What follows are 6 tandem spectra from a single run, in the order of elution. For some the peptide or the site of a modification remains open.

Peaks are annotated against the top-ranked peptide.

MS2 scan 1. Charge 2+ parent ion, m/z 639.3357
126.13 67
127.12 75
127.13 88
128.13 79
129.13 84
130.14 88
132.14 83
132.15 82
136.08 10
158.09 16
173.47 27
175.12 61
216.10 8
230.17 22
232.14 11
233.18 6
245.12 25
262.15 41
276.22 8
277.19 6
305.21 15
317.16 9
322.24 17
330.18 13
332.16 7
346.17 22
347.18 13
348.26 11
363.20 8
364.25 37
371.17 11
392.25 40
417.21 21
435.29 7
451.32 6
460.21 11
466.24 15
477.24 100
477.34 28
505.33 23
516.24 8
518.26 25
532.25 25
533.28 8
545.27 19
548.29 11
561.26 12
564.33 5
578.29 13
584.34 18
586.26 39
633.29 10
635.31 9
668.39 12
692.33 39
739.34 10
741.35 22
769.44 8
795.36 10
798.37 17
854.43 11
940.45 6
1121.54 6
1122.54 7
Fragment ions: no ion series assigned
Best hit: none found
Measured neutral mass: 1276.657 Da

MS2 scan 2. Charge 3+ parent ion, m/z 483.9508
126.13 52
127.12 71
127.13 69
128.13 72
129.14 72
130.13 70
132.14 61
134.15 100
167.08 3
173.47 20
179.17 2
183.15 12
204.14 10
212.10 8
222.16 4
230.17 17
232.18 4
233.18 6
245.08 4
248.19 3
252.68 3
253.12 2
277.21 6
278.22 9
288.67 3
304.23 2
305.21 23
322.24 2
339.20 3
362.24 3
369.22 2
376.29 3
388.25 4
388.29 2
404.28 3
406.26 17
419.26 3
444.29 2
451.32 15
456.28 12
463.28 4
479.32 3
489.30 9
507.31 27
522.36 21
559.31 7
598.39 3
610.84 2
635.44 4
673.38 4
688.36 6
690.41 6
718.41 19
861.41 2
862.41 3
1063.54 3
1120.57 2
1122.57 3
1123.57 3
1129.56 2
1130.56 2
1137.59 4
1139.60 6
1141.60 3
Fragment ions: no ion series assigned
Best hit: no reliable match
Measured neutral mass: 1448.831 Da

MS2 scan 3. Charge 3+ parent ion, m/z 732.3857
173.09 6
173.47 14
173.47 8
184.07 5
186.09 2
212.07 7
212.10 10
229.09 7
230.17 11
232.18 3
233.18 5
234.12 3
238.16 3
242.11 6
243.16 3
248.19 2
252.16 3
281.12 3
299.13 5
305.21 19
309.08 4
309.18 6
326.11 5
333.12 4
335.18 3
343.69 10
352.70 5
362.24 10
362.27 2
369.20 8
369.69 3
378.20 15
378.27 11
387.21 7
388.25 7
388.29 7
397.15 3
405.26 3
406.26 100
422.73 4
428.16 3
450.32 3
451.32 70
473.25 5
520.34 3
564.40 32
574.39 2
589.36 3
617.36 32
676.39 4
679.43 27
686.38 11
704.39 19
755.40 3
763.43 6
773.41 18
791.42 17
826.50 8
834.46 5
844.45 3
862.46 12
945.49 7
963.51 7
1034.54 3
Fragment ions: no ion series assigned
Best hit: no peptide assigned
Measured neutral mass: 2194.135 Da

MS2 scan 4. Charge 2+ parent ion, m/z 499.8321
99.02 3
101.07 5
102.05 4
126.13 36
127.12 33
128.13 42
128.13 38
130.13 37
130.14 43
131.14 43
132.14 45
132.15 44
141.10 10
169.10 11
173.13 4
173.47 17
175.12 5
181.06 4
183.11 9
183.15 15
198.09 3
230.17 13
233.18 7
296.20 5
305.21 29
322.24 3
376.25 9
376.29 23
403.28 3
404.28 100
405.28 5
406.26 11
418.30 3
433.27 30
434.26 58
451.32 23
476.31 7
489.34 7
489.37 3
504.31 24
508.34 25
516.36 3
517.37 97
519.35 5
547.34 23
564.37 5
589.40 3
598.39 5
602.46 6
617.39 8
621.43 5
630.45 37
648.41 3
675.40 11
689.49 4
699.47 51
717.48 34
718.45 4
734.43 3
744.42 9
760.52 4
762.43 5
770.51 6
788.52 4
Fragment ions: no ion series assigned
Best hit: unidentified
Measured neutral mass: 997.650 Da

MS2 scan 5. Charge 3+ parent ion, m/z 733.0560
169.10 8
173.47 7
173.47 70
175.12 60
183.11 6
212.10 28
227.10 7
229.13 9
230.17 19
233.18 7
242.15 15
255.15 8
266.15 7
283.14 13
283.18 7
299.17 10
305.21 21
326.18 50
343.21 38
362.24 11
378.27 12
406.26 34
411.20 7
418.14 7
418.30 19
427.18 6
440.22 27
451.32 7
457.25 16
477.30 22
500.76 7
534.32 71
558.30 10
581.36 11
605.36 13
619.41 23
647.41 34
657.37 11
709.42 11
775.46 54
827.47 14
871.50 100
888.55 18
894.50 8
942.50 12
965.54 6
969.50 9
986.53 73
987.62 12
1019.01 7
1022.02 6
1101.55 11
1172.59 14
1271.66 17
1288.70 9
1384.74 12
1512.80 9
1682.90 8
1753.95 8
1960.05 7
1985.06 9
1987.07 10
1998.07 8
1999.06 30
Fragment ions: no ion series assigned
Best hit: unidentified
Measured neutral mass: 2196.146 Da

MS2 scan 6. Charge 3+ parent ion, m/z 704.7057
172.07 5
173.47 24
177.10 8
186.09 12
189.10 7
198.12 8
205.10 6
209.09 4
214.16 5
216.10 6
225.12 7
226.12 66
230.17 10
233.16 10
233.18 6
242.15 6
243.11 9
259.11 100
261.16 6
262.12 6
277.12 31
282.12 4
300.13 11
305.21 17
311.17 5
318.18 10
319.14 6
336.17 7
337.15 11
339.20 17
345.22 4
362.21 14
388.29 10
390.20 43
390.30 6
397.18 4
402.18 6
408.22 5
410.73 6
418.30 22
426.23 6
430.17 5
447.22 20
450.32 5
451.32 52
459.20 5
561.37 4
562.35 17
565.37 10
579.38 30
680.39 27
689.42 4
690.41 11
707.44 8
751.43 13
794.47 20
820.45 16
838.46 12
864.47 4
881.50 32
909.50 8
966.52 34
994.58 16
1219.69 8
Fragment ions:
ion	m/z
b2-H2O	259.11
int(QP)	226.12
y1	451.32
b3	390.20
y5	881.50
b2	277.12
y2	579.38
y4	794.47
b4	447.22
y2-NH3	562.35
int(PQL)	339.20
intact tag	305.21
y6	994.58
a3	362.21
int(GQ)	186.09
y3-NH3	690.41
int(GGGQ)	300.13
int(FLG)	318.18
int(FL-CO)	233.16
int(GGQ)	243.11
int(QP-CO)	198.12
y15-H2O^2	909.50
y3	707.44
int(GF-CO)	177.10
y8	1219.69
int(GFGG)	319.14
int(PQLS)	426.23
int(GFG)	262.12
int(GF)	205.10
int(QL)	242.15
int(FL)	261.16
int(SQ)	216.10
int(GGG)	172.07
int(QL-CO)	214.16
y3-H2O	689.42
y2-H2O	561.37
y5-NH3	864.47
Best hit: [Acetyl]-SFLGFGGGQPQLSSQQK[iTRAQ8plex] (98%)
Chemical formula: C87[13C]7H146N25[15N]O29
Matched intensity: 70%
Cleavages seen: 10 of 16
Source protein: Mitochondrial import inner membrane translocase subunit TIM10 (TIM10, P87108)
Species: Saccharomyces cerevisiae
Measured neutral mass: 2111.095 Da
Residues the ladder does not order: S1-F2, F5-Q9, P10-Q11

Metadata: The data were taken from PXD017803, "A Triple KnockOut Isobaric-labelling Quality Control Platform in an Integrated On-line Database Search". Organism(s): Saccharomyces cerevisiae. The study presents a quality control platform for isobaric-tag (TMTpro) quantification built on a Triple Knock-Out yeast digest standard, in which knockout channels reveal ratio compression from ion interference. Labelled standard digests are acquired with different acquisition methods to compare interference and instrument performance. Cleavage enzyme: trypsin. The method of fragmentation was HCD.